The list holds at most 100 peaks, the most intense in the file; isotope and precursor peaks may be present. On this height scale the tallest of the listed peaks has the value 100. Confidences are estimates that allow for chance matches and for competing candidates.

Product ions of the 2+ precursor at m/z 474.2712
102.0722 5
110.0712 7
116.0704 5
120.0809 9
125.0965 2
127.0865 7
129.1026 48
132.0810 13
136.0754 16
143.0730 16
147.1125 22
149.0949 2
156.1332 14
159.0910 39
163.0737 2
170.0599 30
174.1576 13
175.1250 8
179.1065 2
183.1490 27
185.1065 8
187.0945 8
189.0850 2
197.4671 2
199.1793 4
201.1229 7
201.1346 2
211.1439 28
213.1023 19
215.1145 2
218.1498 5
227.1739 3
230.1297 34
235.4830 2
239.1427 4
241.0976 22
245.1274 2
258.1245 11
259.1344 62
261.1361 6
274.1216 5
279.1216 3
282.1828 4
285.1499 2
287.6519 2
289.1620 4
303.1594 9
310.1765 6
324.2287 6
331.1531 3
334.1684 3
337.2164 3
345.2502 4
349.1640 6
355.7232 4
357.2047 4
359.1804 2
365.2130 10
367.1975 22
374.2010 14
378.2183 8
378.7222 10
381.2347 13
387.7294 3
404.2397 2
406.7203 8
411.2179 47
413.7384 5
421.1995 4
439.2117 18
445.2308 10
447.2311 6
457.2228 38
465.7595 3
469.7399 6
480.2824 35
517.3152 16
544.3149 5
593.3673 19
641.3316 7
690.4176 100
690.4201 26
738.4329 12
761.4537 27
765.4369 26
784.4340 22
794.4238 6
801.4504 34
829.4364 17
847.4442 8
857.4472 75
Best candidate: WAPLLGYK (confident, 99%)
Modifications: none
Molecular formula: C48H70N10O10
Theoretical neutral mass: 946.5276 Da
Bonds covered: 7 of 7
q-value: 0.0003
Observed mass: 946.528 Da
Labelled peaks:
ion	m/z
y1-18	129.1026
immonium Y	136.0754
y1	147.1125
immonium W	159.0910
a2	230.1297
b2	258.1245
int(APL)	282.1828
y2	310.1765
int(PLL)	324.2287
y3	367.1975
y7^2+	381.2347
p-17^2+	465.7595
y4	480.2824
int(PLLGY)	544.3149
y5	593.3673
y6	690.4176
y7	761.4537

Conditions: The digest was prepared with trypsin.